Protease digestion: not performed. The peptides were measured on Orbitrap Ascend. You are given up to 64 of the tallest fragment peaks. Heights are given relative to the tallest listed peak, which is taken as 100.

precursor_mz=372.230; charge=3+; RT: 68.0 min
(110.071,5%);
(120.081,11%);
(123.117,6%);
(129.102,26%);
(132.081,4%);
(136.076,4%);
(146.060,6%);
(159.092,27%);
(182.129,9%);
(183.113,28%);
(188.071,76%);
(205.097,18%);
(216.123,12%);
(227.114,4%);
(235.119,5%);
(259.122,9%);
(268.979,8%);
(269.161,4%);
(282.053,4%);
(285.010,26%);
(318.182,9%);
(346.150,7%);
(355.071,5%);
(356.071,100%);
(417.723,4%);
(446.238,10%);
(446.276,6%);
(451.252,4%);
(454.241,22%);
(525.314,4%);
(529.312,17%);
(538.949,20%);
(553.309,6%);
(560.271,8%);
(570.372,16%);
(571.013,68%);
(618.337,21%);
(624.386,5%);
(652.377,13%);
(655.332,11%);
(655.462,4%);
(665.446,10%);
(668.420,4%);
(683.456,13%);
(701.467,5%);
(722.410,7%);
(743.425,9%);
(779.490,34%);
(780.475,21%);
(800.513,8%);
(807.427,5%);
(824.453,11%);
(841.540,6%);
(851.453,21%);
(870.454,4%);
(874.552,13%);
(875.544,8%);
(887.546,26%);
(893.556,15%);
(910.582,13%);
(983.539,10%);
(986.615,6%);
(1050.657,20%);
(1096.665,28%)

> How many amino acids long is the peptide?
9 amino acid residues.

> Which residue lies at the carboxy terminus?
Tryptophan, written W.

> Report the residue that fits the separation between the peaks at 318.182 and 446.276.
For a gap of 128.094, the match is lysine (K), with residue mass 128.095.

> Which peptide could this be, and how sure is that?
  QVSRVVKLW (99%)

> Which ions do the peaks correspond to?
- imm W, 159.092
- y1, 205.097
- y2, 318.182
- y3, 446.276
- b4-NH3, 454.241
- b5-NH3, 553.309
- b6-NH3, 652.377
- b7-H2O, 779.490
- b7-NH3, 780.475
- y6, 800.513
- y7, 887.546
- b8-NH3, 893.556
- b8, 910.582
- y8, 986.615